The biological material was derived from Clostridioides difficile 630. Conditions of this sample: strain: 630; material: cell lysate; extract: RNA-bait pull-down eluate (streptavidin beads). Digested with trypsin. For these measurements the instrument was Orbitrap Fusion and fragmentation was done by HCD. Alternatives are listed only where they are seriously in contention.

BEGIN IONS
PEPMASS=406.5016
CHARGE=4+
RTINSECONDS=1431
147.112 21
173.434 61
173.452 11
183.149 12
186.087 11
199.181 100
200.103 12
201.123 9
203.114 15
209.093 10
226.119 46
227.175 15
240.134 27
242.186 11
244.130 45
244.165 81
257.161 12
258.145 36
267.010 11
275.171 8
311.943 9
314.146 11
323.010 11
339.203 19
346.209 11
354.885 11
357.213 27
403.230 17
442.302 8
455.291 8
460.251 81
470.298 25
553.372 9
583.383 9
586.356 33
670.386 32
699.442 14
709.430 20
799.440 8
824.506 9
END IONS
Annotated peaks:
  147.112 y1
  186.087 internal GGA
  199.181 a2
  227.175 b2
  257.161 y2-H2O
  258.145 y2-NH3
  275.171 y2
  314.146 internal GGAQ
  346.209 y3
  357.213 internal IDK
  403.230 y4
  442.302 a4
  460.251 y5
  470.298 b4
  583.383 b5
  670.386 y7
  799.440 y8
Possible identities:
#1 IIDKIIKEPLGGAQK (high, 99%)
Mods: none; Precursor error: +0.4 ppm; Source protein: Acetyl-coenzyme A carboxylase carboxyl transferase subunit alpha (accA, Q187P7); Precursor neutral mass: 1621.977 Da